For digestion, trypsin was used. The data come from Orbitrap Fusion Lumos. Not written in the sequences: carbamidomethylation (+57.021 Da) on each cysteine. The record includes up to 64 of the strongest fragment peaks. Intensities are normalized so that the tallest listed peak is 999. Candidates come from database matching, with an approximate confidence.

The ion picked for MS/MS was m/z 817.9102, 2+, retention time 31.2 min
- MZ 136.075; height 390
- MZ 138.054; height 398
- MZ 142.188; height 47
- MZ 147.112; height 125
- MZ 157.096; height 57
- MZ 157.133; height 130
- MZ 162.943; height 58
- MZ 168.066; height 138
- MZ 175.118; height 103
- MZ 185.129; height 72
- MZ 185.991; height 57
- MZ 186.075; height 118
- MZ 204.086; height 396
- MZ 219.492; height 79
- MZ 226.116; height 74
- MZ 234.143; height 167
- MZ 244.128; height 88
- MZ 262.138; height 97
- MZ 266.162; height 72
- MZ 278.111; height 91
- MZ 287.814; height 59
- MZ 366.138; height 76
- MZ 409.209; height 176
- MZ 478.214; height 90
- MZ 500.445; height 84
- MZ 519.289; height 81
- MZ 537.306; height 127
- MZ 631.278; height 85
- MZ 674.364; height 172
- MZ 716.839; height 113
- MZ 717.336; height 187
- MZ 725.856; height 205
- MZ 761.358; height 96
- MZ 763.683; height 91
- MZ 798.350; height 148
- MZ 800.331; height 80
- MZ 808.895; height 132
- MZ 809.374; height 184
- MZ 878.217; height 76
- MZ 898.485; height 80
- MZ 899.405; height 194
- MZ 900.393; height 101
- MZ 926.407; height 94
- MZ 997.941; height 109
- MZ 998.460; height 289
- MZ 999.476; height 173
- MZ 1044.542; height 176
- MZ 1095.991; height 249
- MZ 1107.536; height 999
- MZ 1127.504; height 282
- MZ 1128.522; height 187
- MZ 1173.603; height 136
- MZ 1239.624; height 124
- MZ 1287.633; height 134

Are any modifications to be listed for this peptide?
Modifications to report: none.

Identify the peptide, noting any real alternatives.
LAYNEEQIHKFDK (prob. 99%)

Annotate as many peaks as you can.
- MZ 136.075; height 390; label Y immonium
- MZ 138.054; height 398; label unassigned
- MZ 142.188; height 47; label unassigned
- MZ 147.112; height 125; label y1+
- MZ 157.096; height 57; label unassigned
- MZ 157.133; height 130; label a2+
- MZ 162.943; height 58; label unassigned
- MZ 168.066; height 138; label unassigned
- MZ 175.118; height 103; label unassigned
- MZ 185.129; height 72; label b2+
- MZ 185.991; height 57; label unassigned
- MZ 186.075; height 118; label unassigned
- MZ 204.086; height 396; label unassigned
- MZ 219.492; height 79; label unassigned
- MZ 226.116; height 74; label unassigned
- MZ 234.143; height 167; label unassigned
- MZ 244.128; height 88; label y2-H2O+
- MZ 262.138; height 97; label y2+
- MZ 266.162; height 72; label unassigned
- MZ 278.111; height 91; label unassigned
- MZ 287.814; height 59; label unassigned
- MZ 366.138; height 76; label unassigned
- MZ 409.209; height 176; label y3+
- MZ 478.214; height 90; label unassigned
- MZ 500.445; height 84; label unassigned
- MZ 519.289; height 81; label y4-H2O+
- MZ 537.306; height 127; label y4+
- MZ 631.278; height 85; label unassigned
- MZ 674.364; height 172; label y5+
- MZ 716.839; height 113; label y11-H2O++
- MZ 717.336; height 187; label y11-NH3++
- MZ 725.856; height 205; label y11++
- MZ 761.358; height 96; label y12++
- MZ 763.683; height 91; label unassigned
- MZ 798.350; height 148; label unassigned
- MZ 800.331; height 80; label unassigned
- MZ 808.895; height 132; label parent-H2O++
- MZ 809.374; height 184; label unassigned
- MZ 878.217; height 76; label unassigned
- MZ 898.485; height 80; label y7-NH3+
- MZ 899.405; height 194; label unassigned
- MZ 900.393; height 101; label unassigned
- MZ 926.407; height 94; label unassigned
- MZ 997.941; height 109; label unassigned
- MZ 998.460; height 289; label unassigned
- MZ 999.476; height 173; label unassigned
- MZ 1044.542; height 176; label y8+
- MZ 1095.991; height 249; label unassigned
- MZ 1107.536; height 999; label unassigned
- MZ 1127.504; height 282; label unassigned
- MZ 1128.522; height 187; label unassigned
- MZ 1173.603; height 136; label y9+
- MZ 1239.624; height 124; label unassigned
- MZ 1287.633; height 134; label y10+

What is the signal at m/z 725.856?
What appears at m/z 725.856 is y11++, namely the last 11 residues (YNEEQIHKFDK), charge 2+.

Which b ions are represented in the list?
b2.